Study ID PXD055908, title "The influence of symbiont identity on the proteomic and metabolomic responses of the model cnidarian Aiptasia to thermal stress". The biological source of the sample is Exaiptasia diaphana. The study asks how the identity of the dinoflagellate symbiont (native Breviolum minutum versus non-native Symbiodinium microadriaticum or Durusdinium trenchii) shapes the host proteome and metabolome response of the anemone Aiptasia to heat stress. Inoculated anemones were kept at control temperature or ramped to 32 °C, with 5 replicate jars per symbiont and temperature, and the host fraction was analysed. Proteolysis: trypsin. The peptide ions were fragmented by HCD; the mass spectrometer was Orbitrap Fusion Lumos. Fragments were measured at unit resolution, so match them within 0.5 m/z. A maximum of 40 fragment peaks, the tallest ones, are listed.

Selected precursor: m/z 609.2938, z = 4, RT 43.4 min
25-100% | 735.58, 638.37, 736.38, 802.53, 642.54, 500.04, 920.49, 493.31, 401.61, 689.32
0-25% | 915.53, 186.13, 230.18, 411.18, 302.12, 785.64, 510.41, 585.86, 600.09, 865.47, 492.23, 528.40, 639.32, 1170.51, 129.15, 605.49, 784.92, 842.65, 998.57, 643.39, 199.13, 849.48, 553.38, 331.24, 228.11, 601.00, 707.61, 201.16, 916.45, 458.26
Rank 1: DHASVQINVGEIDESGRFTGSSK picked at isotope +1
P(correct): 0.45
Not ruled out: DHASVQIN[+0.9840]VGEIDESGRFTGSSK (0.30); DHASVQ[+0.9840]INVGEIDESGRFTGSSK (0.10)
Annotation (first sequence):
- y_1-H2O, 129.15
- b_4, 411.18
- b_5-H2O, 492.23
- b_5, 510.41
- y_10++, 528.40
- y_11++, 585.86
- b_6, 638.37
- b_6 13C, 639.32
- y_12++, 642.54
- y_14++, 735.58
- y_15++, 784.92
- b_8, 865.47
- y_11, 1170.51